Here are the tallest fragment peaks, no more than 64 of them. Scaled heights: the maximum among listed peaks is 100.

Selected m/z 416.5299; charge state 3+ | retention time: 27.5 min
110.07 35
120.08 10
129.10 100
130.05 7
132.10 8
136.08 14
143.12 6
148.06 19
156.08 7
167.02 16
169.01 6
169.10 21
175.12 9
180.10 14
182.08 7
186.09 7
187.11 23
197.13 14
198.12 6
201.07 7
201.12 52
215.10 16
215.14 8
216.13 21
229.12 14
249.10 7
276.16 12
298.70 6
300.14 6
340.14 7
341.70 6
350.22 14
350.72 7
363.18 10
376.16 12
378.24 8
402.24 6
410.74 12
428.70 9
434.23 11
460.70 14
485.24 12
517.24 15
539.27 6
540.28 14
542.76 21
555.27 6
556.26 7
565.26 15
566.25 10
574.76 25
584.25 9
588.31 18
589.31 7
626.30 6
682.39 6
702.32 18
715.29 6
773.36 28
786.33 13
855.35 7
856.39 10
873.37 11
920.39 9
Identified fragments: Imm-H (110.07); y7 (773.36); y10++ (574.76); a2 (187.11); y10-CH4SO++ (542.76); y1 (148.06); y6 (702.32); b2 (215.10); y5 (565.26); y9++ (517.24); y8++ (460.70); internal DLM[Oxidation] (376.16); y9-CH4SO++ (485.24); y2 (276.16); y4 (434.23); y8-CH4SO (856.39); y3 (363.18); y10-NH3++ (566.25); y8 (920.39); y8-CH4SO++ (428.70); y1-H2O (130.05); internal AHM (340.14)
Best match: VDLM[Oxidation]AHMASKE
Chance of being right: 0.99
Other possibilities: none close
Modified residues: oxidation on M4
Share of listed intensity explained: 39%
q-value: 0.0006
Measured neutral mass: 1246.568 Da

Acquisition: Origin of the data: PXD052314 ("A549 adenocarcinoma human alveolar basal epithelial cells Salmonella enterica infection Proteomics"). Organisms in this study: Escherichia coli and Homo sapiens. Sample conditions: strain: A549; material: cells. Enzyme: none (no digestion step). Measured on Orbitrap Exploris 480 (HCD).